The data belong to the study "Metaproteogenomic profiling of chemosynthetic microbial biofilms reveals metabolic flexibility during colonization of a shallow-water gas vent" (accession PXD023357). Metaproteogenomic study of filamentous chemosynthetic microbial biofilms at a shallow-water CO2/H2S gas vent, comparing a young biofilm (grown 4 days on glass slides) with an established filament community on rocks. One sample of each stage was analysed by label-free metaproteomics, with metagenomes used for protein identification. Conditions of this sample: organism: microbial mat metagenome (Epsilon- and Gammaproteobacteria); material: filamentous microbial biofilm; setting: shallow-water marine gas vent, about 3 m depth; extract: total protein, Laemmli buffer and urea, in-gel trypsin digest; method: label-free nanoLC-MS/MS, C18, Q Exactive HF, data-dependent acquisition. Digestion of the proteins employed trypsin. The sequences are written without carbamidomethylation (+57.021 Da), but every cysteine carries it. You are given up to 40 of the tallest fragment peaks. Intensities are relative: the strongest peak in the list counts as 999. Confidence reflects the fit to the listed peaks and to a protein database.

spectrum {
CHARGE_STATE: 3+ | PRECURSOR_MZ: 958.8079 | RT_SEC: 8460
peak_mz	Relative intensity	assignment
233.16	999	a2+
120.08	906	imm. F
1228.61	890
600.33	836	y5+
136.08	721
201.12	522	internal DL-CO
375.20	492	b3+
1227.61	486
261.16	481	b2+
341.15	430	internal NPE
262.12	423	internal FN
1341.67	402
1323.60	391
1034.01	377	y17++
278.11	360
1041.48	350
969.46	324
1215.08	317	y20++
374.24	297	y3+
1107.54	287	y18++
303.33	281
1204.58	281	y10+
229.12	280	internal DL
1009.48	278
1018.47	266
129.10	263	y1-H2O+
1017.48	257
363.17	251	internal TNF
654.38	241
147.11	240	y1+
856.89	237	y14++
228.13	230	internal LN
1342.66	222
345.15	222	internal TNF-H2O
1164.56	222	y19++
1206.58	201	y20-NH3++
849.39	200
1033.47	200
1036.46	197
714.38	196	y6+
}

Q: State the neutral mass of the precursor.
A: 2873.402 Da, where the mass equals 3 times (m/z − 1.00728).

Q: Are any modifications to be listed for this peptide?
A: The answer is no.

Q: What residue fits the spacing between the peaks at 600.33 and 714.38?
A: Taking the difference yields 114.05, in agreement with asparagine (N), residue mass 114.04.

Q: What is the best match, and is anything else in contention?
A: LFNATNFLQLNQEHFDDLNPENIK (99%)

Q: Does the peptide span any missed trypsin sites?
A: None.

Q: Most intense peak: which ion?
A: The peak at m/z 233.16 is the ion a2+, which here means the first 2 residues (LF), charge 1+, minus CO.

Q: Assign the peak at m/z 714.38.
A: Assignment for m/z 714.38: y6+, i.e. the last 6 residues (NPENIK), charge 1+.